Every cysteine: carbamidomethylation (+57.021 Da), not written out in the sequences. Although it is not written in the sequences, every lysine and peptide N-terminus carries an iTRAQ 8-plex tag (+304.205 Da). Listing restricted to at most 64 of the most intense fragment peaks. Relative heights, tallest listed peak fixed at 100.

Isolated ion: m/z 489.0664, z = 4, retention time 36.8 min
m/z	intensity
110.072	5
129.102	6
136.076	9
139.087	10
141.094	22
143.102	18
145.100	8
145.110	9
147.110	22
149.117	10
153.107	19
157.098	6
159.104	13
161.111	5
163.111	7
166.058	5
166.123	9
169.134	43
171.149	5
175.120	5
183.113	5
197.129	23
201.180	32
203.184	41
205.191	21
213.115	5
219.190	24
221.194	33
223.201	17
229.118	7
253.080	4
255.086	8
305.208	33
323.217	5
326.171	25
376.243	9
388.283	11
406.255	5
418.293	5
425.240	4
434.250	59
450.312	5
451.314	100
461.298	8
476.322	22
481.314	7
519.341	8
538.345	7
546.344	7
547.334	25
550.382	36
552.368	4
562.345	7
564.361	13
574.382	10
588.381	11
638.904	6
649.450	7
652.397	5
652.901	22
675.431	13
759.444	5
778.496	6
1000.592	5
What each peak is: y1 +K (451.314), y2 +V (550.382), y3 +V (649.450), y4 +E (778.496), b1 +E (434.250), b2 +L (547.334), b5(2+) +KPV (588.381), b6(2+) +E (652.901), b3-H2O(2+) (481.314), a1 (406.255), a2 (519.341), internal PVE (326.171), tag ion (305.208)
Assignment: ELKPVEVVK
Est. probability: 99%
Competing matches: nothing close
Modified residues: only the fixed ones | Molecular formula: C69[13C]21H157N20[15N]3O23 | Calculated monoisotopic mass: 1952.2438 Da | Error: -3.7 ppm | Share of listed intensity explained: 36% | Cleavages seen: 6 of 8 | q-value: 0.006 | Protein's organism: Sus scrofa | Neutral mass: 1952.236 Da | Order not shown by the fragments: K3-V5

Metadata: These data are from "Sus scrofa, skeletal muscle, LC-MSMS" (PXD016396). The sample derives from Sus scrofa domesticus. Recorded for this sample: run type: fraction series; strain: Duroc x Landrace x Large White crossbred; material: longissimus dorsi skeletal muscle; multiplexed diets: control (1.31% lysine), lysine deficiency (0.83% lysine), lysine rescue, pooled reference; fraction: 12. Proteins were proteolysed with trypsin. Measured on Orbitrap Fusion (HCD).